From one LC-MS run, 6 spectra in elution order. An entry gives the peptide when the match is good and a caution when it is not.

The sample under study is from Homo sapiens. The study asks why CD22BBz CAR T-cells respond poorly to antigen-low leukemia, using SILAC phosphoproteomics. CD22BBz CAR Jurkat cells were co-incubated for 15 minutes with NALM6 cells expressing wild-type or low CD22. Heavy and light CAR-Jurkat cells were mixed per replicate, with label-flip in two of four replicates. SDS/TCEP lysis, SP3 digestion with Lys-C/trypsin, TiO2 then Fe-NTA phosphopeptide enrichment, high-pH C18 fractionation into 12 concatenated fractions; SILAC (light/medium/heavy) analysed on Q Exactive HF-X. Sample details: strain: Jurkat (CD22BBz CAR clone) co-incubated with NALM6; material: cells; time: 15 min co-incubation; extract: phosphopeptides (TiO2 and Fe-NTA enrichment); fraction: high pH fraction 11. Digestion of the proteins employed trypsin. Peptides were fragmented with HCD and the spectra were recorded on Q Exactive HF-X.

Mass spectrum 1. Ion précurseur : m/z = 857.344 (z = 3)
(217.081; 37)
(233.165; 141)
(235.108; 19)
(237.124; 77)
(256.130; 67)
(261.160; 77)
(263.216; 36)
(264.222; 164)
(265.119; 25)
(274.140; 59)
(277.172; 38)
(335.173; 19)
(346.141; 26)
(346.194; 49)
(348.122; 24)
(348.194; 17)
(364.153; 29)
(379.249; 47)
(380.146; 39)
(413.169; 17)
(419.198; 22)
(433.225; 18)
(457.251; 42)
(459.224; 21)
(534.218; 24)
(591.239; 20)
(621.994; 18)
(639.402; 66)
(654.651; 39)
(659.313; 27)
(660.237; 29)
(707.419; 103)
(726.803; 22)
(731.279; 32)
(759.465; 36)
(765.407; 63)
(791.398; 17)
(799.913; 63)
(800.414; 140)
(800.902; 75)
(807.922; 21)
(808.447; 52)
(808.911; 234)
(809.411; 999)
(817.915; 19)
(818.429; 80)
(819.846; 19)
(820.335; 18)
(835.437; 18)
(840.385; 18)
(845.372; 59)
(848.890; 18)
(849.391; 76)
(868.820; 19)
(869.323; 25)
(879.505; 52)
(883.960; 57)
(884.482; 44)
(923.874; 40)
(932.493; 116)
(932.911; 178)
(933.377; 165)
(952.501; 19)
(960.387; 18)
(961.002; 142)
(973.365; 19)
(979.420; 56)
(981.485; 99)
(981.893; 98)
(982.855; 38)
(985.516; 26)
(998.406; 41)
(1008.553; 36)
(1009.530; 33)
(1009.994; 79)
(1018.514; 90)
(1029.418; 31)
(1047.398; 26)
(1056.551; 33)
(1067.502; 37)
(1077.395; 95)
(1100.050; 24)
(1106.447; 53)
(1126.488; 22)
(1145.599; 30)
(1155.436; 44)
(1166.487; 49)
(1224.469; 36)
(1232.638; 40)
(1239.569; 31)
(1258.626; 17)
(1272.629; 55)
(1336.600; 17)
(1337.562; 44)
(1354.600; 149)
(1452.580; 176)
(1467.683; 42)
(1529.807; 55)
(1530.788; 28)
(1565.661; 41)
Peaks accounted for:
y3 +FER[Label:13C(6)]	457.25
y5 +SD	659.31
y7 +GE	845.37
y8 +D	960.39
y15²⁺	868.82
y17²⁺ +PE	981.89
y18²⁺ +M	1047.40
y20²⁺ +SE	1155.44
b2 +IF	261.16
b3 +S	348.19
y9-H3PO4	1029.42
y10-H3PO4	1166.49
y13-H3PO4	1452.58
y13-H3PO4²⁺	726.80
y15-H3PO4²⁺	819.85
y17-NH3²⁺	973.37
y18-H3PO4²⁺	998.41
y20-H3PO4²⁺	1106.45
b4-H2O	459.22
a2	233.17
y15²⁺+i	869.32
Top hit: IFSEMPEGESAQHS[Phospho]DGESDFER[Label:13C(6)]
ID confidence: highly likely, 95%
Modifications: phosphorylation on S14 and a heavy SILAC label on R22
Calculated monoisotopic mass: 2569.0048 Da
Protein's organism: Homo sapiens
Precursor neutral mass: 2569.010 Da

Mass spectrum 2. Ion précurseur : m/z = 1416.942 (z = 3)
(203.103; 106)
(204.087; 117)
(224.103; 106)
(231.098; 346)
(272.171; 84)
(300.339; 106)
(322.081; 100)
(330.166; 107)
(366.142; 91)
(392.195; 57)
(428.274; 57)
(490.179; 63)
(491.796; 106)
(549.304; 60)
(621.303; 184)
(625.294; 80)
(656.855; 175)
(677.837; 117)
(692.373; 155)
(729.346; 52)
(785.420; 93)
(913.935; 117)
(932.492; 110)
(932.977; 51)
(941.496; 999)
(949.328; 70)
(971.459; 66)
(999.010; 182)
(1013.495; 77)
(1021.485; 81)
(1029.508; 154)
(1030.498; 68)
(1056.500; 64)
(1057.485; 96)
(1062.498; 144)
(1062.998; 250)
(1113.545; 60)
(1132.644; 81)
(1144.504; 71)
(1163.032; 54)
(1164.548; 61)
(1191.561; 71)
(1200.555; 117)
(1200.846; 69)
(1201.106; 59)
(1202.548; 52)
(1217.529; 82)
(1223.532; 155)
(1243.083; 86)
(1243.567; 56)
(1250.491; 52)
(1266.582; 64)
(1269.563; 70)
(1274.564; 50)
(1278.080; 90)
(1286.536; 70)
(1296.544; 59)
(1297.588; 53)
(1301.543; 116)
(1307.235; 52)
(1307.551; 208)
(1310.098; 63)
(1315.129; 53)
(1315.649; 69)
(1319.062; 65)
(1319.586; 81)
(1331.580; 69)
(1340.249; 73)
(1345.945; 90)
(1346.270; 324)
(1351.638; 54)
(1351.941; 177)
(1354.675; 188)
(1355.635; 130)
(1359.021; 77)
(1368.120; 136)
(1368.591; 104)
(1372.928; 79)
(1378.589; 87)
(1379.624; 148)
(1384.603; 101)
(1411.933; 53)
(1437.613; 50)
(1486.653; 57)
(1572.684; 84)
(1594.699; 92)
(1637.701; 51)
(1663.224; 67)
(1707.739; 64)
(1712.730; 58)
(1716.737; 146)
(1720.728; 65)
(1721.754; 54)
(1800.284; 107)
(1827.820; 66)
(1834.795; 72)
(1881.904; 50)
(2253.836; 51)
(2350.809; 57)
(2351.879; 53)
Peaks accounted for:
y5	621.30
y8 +M[Oxidation]K[Label:2H(4)]E	1029.51
y11 +PLD	1354.68
y11²⁺	677.84
y15²⁺	913.94
y16²⁺ +D	971.46
y23²⁺	1278.08
y26²⁺ +C[Carbamidomethyl]QE	1486.65
y36³⁺	1307.24
y37³⁺ +V	1340.25
b2 +TE	231.10
b3 +V	330.17
y3-NH3	392.20
y18-H2O²⁺	1062.50
y18-NH3²⁺	1063.00
y23-NH3²⁺	1269.56
a2	203.10
Top hit: TEVPGS[Phospho]PAGTEGNC[Carbamidomethyl]QEATGPSTVDTQNEPLDM[Oxidation]K[Label:2H(4)]EPDEEK[Label:2H(4)]
ID confidence: about even, 45%
Lower-ranked matches: TEVPGSPAGT[Phospho]EGNC[Carbamidomethyl]QEATGPSTVDTQNEPLDM[Oxidation]K[Label:2H(4)]EPDEEK[Label:2H(4)] (less likely, 5%); TEVPGSPAGTEGNC[Carbamidomethyl]QEATGPST[Phospho]VDTQNEPLDM[Oxidation]K[Label:2H(4)]EPDEEK[Label:2H(4)] (less likely, 5%)
Precursor neutral mass: 4247.804 Da

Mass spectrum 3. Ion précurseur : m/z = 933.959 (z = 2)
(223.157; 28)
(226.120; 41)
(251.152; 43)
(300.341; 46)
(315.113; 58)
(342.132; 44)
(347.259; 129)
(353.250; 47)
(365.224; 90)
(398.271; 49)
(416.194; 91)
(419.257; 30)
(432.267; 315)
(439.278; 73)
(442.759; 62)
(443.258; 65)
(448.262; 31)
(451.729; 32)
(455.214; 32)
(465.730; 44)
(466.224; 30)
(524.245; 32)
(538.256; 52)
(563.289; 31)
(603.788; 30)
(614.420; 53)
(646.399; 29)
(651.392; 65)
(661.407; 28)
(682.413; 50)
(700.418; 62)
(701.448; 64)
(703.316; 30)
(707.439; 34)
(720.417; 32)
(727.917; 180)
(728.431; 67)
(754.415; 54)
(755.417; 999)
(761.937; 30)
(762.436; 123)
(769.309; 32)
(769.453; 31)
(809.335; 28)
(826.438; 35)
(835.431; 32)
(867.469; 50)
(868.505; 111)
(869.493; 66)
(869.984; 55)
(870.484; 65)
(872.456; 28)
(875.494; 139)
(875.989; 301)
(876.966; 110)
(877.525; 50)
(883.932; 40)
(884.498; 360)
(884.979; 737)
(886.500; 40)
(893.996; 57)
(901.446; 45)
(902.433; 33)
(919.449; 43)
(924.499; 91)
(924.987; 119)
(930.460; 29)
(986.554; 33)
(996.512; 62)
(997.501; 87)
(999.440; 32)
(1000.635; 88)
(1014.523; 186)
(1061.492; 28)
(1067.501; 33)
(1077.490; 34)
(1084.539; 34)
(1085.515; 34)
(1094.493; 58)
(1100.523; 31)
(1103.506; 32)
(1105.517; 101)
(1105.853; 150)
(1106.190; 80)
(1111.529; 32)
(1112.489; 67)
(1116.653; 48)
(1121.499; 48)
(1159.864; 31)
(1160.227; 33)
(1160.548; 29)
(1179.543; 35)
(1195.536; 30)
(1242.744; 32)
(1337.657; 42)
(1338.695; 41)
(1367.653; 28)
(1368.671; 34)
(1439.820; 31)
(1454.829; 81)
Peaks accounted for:
y4	432.27
y7 +PPE	755.42
y8 +I	868.51
y9 +K[Label:2H(4)]	1000.64
y11 +EI	1242.74
y13 +PD	1454.83
y13²⁺	727.92
b9	1112.49
y14-H3PO4²⁺	762.44
b3-H3PO4	315.11
b7-H3PO4	769.31
b8-H3PO4	901.45
b9-H3PO4	1014.52
b9-H2O	1094.49
b12-H3PO4	1337.66
precursor-H3PO4²⁺	884.98
internal PDE	342.13
internal PDEI	455.21
internal PDEIK[Label:2H(4)]I	700.42
Top hit: NMS[Phospho]PDEIK[Label:2H(4)]IPPEPPGR[Label:13C(6)]
ID confidence: highly likely, 90%
Modifications: phosphorylation on S3, a SILAC label on K8 and a heavy SILAC label on R16
Calculated monoisotopic mass: 1865.8992 Da
Protein's organism: Homo sapiens
Precursor neutral mass: 1865.903 Da

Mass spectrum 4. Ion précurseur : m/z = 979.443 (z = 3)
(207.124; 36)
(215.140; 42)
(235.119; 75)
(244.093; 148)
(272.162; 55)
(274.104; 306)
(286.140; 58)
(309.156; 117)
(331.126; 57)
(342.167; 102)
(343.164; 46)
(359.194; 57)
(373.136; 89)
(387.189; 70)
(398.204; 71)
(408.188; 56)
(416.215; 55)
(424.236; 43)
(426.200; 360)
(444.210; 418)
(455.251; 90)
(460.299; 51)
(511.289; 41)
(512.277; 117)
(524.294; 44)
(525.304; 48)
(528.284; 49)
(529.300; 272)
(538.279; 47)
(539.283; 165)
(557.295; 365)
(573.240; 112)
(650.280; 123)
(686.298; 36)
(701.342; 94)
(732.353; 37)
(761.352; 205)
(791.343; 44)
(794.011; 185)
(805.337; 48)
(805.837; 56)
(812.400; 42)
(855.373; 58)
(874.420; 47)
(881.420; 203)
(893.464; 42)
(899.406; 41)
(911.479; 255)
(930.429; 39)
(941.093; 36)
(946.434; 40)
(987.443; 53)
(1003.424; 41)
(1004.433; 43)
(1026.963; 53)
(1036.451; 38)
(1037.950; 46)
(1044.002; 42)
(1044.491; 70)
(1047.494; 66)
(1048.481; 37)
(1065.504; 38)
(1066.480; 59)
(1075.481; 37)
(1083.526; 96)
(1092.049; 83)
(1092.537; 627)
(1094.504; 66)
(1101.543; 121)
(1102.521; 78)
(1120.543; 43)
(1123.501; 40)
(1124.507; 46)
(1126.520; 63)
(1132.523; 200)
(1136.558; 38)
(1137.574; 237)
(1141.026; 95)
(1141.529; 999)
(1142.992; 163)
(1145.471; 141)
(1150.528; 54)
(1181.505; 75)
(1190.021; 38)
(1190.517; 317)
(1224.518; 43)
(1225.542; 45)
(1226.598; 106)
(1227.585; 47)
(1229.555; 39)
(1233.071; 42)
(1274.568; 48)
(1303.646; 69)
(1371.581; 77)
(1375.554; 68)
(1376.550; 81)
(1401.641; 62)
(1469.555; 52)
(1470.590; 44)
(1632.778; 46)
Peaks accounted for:
y4	424.24
y5 +N	538.28
y6 +Y	701.34
y8 +PI	911.48
y10 +PE	1137.57
y12 +PS[Phospho]	1401.64
y17²⁺	1036.45
y20²⁺ +PPN	1190.52
b3 +TGD	274.10
b4 +L	387.19
b5 +G	444.21
b6 +I	557.30
y6-H2O²⁺	342.17
y8-H2O	893.46
y10-NH3	1120.54
y12-H3PO4	1303.65
y14-H3PO4	1632.78
y17-H3PO4²⁺	987.44
y20-H3PO4²⁺	1141.53
y20-H2O²⁺	1181.51
b5-H2O	426.20
b6-H2O	539.28
a4	359.19
a5	416.22
a6	529.30
internal GDL	286.14
internal PPN	309.16
internal NSE	331.13
internal GDLG	343.16
internal PPNPED	650.28
Top hit: TGDLGIPPNPEDR[Label:13C(6)]S[Phospho]PS[Phospho]PEPIYNSEGK[Label:2H(4)]
ID confidence: highly likely, 90%
Modifications: a heavy SILAC label on R13, phosphorylation on S14, phosphorylation on S16 and a SILAC label on K26
Calculated monoisotopic mass: 2935.2923 Da
Protein's organism: Homo sapiens
Precursor neutral mass: 2935.307 Da

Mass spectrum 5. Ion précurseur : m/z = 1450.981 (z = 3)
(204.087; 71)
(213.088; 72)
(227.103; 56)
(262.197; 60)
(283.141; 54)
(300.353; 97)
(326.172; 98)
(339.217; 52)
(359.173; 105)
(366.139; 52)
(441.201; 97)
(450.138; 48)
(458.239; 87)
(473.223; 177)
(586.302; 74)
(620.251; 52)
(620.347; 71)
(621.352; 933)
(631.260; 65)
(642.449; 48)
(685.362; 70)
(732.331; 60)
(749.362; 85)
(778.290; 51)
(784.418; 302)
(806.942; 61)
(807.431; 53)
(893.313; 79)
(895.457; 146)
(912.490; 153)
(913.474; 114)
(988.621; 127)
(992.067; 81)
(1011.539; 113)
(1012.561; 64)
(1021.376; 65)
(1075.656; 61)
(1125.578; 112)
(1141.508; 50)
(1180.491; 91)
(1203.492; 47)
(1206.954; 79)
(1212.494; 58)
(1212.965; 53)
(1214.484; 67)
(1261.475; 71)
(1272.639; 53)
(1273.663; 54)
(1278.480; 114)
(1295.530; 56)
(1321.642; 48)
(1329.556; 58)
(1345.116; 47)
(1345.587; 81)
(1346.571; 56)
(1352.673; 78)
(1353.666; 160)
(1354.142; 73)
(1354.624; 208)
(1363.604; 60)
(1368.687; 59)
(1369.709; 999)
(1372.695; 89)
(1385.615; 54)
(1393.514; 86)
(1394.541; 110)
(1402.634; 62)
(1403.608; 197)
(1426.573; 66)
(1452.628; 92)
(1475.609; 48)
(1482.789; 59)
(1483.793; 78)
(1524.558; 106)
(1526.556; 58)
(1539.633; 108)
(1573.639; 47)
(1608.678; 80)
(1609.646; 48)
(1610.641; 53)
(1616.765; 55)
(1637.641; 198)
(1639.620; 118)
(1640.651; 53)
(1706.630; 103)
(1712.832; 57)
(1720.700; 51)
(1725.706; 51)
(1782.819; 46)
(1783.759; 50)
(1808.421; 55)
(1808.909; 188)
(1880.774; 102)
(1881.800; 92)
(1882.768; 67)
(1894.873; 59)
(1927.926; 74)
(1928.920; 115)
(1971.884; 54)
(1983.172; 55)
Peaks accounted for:
y3 +TSK[Label:2H(4)]	339.22
y6 +PGQ	621.35
y7 +Y	784.42
y8 +Q	912.49
y9 +V	1011.54
y10 +N	1125.58
y11 +F	1272.64
y12 +P	1369.71
y12²⁺	685.36
y13 +I	1482.79
y17	1927.93
b2 +VR[Label:13C(6)]	262.20
b5 +S[Phospho]SD	631.26
b6 +M[Oxidation]	778.29
b7 +D	893.31
b8 +Q	1021.38
b10 +QE	1278.48
b11 +D	1393.51
b12 +M	1524.56
b13 +I	1637.64
b16 +SGV	1880.77
b21²⁺	1212.49
y8-NH3	895.46
y12-NH3	1352.67
b10-H3PO4	1180.49
b10-CH4SO	1214.48
b10-NH3	1261.48
b11-H3PO4	1295.53
b12-H3PO4	1426.57
b13-H3PO4	1539.63
b13-CH4SO	1573.64
b14-H2O	1706.63
b21-H2O²⁺	1203.49
internal PGQ	283.14
internal DIP	326.17
internal PFN	359.17
internal PFNV	458.24
internal PFNVQ	586.30
internal PFNVQY	749.36
y13+i	1483.79
y17+i	1928.92
Top hit: VR[Label:13C(6)]S[Phospho]SDM[Oxidation]DQQEDMISGVENSNVSENDIPFNVQYPGQTSK[Label:2H(4)]
ID confidence: about even, 60%
Lower-ranked matches: VR[Label:13C(6)]SS[Phospho]DM[Oxidation]DQQEDMISGVENSNVSENDIPFNVQYPGQTSK[Label:2H(4)] (about even, 40%)
Protein's organism: Homo sapiens
Precursor neutral mass: 4349.921 Da

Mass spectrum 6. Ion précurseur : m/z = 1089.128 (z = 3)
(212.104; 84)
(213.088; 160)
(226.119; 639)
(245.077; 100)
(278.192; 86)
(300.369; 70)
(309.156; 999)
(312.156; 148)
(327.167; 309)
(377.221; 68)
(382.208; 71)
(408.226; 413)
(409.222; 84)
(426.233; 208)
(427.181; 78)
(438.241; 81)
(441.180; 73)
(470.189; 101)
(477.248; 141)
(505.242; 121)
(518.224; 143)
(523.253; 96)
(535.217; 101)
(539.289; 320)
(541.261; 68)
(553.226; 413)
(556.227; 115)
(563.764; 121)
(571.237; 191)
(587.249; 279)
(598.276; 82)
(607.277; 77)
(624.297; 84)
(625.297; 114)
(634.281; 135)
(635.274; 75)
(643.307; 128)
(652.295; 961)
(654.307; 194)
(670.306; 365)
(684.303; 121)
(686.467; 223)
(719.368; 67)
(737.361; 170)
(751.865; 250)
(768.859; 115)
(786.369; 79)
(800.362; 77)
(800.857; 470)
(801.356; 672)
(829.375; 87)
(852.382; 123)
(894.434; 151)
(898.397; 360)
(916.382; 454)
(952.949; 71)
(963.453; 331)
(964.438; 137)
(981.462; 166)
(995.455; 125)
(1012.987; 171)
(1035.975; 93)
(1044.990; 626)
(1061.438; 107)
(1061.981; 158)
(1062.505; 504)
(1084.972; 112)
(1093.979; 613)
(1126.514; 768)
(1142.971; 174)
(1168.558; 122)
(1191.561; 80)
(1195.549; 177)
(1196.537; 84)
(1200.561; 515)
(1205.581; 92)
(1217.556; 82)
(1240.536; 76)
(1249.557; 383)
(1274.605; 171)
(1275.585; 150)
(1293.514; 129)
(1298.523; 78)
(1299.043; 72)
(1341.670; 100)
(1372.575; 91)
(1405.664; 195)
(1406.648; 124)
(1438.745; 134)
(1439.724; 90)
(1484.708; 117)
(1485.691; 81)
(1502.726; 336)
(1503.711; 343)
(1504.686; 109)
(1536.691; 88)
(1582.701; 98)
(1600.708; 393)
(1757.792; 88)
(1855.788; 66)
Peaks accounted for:
y3 +QER[Label:13C(6)]	438.24
y4 +T	539.29
y6 +M[Oxidation]D	801.36
y7 +D	916.38
y9 +PI	1126.51
y9²⁺	563.76
y10 +S[Phospho]	1293.51
y13 +PPL	1600.71
y13²⁺	800.86
y19²⁺	1142.97
b2 +DE	245.08
b4 +PQ	470.19
b5 +T	571.24
b6 +V	670.31
b9 +PDV	981.46
y7-CH4SO	852.38
y10-H3PO4	1195.55
y10-H3PO4²⁺	598.28
y12-H3PO4	1405.66
y13-H3PO4	1502.73
y13-H2O	1582.70
y13-H3PO4²⁺	751.87
y13-CH4SO²⁺	768.86
y16-H3PO4	1855.79
y19-H3PO4²⁺	1093.98
y22-H3PO4²⁺	1249.56
b5-H2O	553.23
b6-H2O	652.30
b9-H2O	963.45
b9-NH3	964.44
internal PD	213.09
internal PQ	226.12
internal PQT-H2O	309.16
internal VPD	312.16
internal PQT	327.17
internal PQTV	426.23
internal PSFGE	518.22
internal PDVPSF	643.31
Top hit: DEPQTVPDVPSFGES[Phospho]PPLS[Phospho]PIDM[Oxidation]DTQER[Label:13C(6)]
ID confidence: highly likely, 85%
Lower-ranked matches: DEPQTVPDVPS[Phospho]FGESPPLS[Phospho]PIDM[Oxidation]DTQER[Label:13C(6)] (less likely, 10%)
Modifications: phosphorylation on S15, phosphorylation on S19, oxidation on M23 and a heavy SILAC label on R28
Calculated monoisotopic mass: 3264.3554 Da
Protein's organism: Homo sapiens
Precursor neutral mass: 3264.362 Da